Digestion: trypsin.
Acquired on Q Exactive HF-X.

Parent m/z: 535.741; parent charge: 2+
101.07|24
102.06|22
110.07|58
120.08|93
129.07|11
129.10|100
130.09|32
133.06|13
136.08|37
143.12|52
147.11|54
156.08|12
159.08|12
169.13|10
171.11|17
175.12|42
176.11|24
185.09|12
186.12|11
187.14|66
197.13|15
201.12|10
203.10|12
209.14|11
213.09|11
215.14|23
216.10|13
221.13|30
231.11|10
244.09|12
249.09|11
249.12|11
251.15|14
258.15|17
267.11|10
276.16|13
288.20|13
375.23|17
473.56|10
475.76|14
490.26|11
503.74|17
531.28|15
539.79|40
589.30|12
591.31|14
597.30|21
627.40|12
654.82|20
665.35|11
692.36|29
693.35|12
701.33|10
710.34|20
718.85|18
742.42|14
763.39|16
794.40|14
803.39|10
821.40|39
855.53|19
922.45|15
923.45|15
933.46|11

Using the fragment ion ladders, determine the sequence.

The neutral mass of the precursor (m/z 535.741, 2+) is 1069.467 Da.

Start at 19.018 (water plus a proton) and follow the y series from the C-terminus:
y1 147.11: +128.09 = K
y2 276.16: +129.05 = E
y? 665.35: +389.19 = a stretch that the mass alone does not identify
y? 794.40: +129.05 = E
y? 923.45: +129.05 = E
Spacing between the final y ion and MH+: 147.02 = M(+15.99)

Partial sequence: M(+15.99)EE[389.19 Da]EK.

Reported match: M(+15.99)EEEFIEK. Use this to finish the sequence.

389.19 = EFI (calculated 389.195)
Its calculated mass is 1069.464 Da, and the precursor gives 1069.467.

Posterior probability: 99%
Fragment assignments: y1-H2O 129.10; F immonium 120.08; y1 147.11; y1-NH3 130.09; E immonium 102.06; y2-H2O 258.15; y7 923.45; y6 794.40; y2 276.16; y5 665.35; a2 249.09; b2-CH4SO 213.09